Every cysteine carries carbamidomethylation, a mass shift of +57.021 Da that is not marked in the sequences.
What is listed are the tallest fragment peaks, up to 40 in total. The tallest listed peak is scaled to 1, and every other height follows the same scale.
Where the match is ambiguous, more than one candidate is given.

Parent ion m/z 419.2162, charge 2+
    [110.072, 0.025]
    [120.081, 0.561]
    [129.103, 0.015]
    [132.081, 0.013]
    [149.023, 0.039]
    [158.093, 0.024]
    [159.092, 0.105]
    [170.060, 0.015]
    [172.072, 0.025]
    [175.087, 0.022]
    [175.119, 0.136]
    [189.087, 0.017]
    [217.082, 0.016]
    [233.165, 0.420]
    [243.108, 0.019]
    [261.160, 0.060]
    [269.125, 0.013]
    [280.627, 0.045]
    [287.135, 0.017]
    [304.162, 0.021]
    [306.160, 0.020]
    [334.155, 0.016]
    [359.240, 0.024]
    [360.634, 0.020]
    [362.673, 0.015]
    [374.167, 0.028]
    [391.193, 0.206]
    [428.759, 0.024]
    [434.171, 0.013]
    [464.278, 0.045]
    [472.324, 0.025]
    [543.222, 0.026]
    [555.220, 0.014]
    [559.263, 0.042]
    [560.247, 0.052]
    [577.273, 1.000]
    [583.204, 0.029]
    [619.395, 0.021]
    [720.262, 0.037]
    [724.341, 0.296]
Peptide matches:
1) LFWSQ(deam)R, near certain
Chemical formula: C40H56N10O10 | Monoisotopic mass: 836.4181 Da | Precursor error: -0.3 ppm | Explained intensity: 87% | Precursor neutral mass: 836.418 Da
Fragment matches: 175.12 [y1] | 304.16 [y2] | 391.19 [y3] | 577.27 [y4] | 724.34 [y5] | 362.67 [y5 2+] | 261.16 [b2] | 158.09 [y1-NH3] | 287.14 [y2-NH3] | 374.17 [y3-NH3] | 559.26 [y4-H2O] | 560.25 [y4-NH3] | 280.63 [y4-NH3 2+] | 233.17 [a2] | 189.09 [int. SQ(deam)-CO] | 217.08 [int. SQ(deam)] | 306.16 [int. FW-CO] | 334.16 [int. FW] | 120.08 [immonium F] | 159.09 [immonium W]

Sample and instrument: The specimen is from Homo sapiens. enzyme=trypsin. Ions fragmented via HCD.